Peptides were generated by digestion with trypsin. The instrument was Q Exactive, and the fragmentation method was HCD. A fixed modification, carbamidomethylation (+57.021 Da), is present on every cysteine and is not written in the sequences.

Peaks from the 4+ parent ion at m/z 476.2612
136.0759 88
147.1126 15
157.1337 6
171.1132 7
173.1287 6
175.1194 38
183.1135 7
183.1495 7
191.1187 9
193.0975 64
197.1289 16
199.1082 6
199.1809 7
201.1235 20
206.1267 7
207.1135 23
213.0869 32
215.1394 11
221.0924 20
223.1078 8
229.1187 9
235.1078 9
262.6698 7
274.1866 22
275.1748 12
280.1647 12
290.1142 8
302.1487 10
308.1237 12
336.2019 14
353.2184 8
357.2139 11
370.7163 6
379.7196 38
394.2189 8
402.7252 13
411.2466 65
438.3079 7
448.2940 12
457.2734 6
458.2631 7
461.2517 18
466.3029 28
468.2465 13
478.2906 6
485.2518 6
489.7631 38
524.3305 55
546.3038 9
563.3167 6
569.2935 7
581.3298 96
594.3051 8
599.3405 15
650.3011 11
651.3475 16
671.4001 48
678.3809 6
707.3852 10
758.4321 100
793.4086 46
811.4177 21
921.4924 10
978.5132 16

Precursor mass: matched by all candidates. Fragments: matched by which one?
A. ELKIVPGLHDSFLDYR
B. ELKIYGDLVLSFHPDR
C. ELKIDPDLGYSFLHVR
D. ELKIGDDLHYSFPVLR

C, i.e. ELKIDPDLGYSFLHVR.

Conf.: 99%
Ions assigned: 136.0759 = imm. Y; 171.1132 = internal LG; 175.1194 = y1; 193.0975 = internal GY-CO; 201.1235 = internal ID-CO; 206.1267 = y3++; 207.1135 = internal SF-CO; 213.0869 = internal DP; 215.1394 = a2; 221.0924 = internal GY; 229.1187 = internal ID; 235.1078 = internal SF; 262.6698 = y4++; 274.1866 = y2; 290.1142 = internal GYS-H2O; 308.1237 = internal GYS; 336.2019 = y5++; 353.2184 = b3-H2O; 357.2139 = internal KID; 370.7163 = y6-H2O++; 379.7196 = y6++; 394.2189 = y3-NH3; 411.2466 = y3; 461.2517 = y7++; 466.3029 = b4-H2O; 485.2518 = internal SFLH; 489.7631 = y8++; 524.3305 = y4; 546.3038 = y9++; 581.3298 = b5-H2O; 599.3405 = b5; 671.4001 = y5; 678.3809 = b6-H2O; 758.4321 = y6; 793.4086 = b7-H2O; 811.4177 = b7; 921.4924 = y7; 978.5132 = y8